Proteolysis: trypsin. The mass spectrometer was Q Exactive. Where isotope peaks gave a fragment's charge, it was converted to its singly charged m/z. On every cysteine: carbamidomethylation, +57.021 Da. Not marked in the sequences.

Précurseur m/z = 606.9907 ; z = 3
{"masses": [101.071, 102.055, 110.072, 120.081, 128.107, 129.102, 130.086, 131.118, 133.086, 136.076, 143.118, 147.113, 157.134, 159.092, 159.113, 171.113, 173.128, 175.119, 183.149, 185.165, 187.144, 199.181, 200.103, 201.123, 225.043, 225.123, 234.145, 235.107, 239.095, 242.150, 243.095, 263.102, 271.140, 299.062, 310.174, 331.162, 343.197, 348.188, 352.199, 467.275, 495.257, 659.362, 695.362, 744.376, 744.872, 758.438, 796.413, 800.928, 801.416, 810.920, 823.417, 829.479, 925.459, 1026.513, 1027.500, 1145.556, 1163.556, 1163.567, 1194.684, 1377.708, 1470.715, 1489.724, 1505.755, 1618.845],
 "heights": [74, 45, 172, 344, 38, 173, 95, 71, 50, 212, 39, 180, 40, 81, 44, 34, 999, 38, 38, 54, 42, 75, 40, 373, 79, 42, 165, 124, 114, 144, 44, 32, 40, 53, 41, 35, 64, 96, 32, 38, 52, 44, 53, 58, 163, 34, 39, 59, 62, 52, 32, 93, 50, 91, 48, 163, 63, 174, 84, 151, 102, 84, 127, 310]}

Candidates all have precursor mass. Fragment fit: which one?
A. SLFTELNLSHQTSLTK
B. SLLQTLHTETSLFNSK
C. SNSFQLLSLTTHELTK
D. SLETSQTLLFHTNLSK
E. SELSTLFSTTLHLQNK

B, that is, SLLQTLHTETSLFNSK. Match counts for b and y ions: 4 for A, 12 for B, 1 for C, 4 for D and 1 for E.

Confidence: 0.99
Peaks accounted for: 147.113 [y1]; 234.145 [y2]; 348.188 [y3]; 495.257 [y4]; 796.413 [y7]; 925.459 [y8]; 1026.513 [y9]; 1163.567 [y10]; 1377.708 [y12]; 1505.755 [y13]; 1618.845 [y14]; 201.123 [b2]; 129.102 [y1-H2O]; 130.086 [y1-NH3]; 331.162 [y3-NH3]; 1145.556 [y10-H2O]; 744.376 [y13-H2O^2]; 744.872 [y13-NH3^2]; 800.928 [y14-H2O^2]; 801.416 [y14-NH3^2]; 173.128 [a2]; 242.150 [int. LQ]; 343.197 [int. LQT]; 352.199 [int. TLH]; 101.071 [Imm-Q]; 102.055 [Imm-E]; 110.072 [Imm-H]; 120.081 [Imm-F]